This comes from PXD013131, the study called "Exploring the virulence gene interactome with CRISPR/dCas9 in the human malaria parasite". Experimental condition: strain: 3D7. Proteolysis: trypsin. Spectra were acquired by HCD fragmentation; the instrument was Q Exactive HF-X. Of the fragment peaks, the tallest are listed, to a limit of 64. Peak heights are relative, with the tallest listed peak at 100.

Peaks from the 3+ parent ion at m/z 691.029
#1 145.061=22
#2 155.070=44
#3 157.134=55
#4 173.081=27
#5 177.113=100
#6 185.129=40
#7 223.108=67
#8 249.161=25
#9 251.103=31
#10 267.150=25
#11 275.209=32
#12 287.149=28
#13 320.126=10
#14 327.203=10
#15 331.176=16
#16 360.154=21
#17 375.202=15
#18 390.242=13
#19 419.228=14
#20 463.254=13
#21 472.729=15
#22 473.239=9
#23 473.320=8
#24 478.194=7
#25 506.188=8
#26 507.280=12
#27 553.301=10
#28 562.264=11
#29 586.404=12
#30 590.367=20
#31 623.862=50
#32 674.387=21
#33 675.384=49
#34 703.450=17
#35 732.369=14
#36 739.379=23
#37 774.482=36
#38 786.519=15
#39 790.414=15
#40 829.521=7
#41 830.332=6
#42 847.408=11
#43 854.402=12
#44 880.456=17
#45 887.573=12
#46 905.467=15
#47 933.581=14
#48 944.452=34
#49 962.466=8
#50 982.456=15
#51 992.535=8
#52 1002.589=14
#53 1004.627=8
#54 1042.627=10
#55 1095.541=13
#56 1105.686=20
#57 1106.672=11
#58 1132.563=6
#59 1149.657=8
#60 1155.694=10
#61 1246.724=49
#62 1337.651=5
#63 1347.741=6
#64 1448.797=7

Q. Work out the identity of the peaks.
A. y3 = 390.24, y5 = 590.37, y6 = 703.45, y7 = 774.48, y8 = 887.57, y9 = 1002.59, y10 = 1149.66, y11 = 1246.72, y11++ = 623.86, y12 = 1347.74, y12++ = 674.39, y13 = 1448.80, y18++ = 992.54, b2 = 145.06, b5-H2O = 506.19, int PFD = 360.15, int PFDI = 473.24

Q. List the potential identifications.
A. SGESYVTTPFDIALSISKR (0.99)

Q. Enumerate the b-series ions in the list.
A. b2.

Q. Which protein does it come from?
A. threonine--tRNA ligase (PF3D7_1126000, Q8IIA4), residues 220 to 238.

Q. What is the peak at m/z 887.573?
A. That peak, m/z 887.573, is y8: the last 8 residues (IALSISKR), charge 1+.